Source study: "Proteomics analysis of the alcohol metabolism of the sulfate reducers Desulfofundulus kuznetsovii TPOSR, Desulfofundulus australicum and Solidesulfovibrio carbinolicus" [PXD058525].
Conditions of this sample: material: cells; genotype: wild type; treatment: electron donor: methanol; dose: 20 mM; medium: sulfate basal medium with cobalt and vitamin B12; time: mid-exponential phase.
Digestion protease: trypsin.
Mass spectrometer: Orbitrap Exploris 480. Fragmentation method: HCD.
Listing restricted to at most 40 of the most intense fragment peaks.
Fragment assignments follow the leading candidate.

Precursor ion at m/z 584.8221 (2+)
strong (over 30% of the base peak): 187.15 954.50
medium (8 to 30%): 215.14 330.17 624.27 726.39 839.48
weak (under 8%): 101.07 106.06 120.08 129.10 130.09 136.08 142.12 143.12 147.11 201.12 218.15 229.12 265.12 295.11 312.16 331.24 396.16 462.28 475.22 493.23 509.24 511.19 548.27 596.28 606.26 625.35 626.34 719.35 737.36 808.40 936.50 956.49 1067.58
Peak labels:
- 129.10: y1-H2O
- 130.09: y1-NH3
- 136.08: Imm-Y
- 147.11: y1
- 187.15: a2
- 201.12: y2-NH3
- 215.14: b2
- 218.15: y2
- 229.12: int(ID)
- 265.12: int(TY)
- 295.11: int(YM)
- 312.16: b3-H2O
- 330.17: b3
- 331.24: y3
- 396.16: int(TYM)
- 462.28: y4
- 493.23: int(DITY)
- 509.24: int(ITYM)
- 726.39: y6
- 839.48: y7
- 936.50: y8-H2O
- 954.50: y8
- 1067.58: y9
Potential peptides:
* TIDITYMIAK (99%)
Modified residues: none; Calculated monoisotopic mass: 1167.6209 Da; Share of listed intensity explained: 82%; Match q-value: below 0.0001; From protein: Outer membrane protein assembly factor BamA (bamA, A0A4P6HHS7); Neutral mass: 1167.630 Da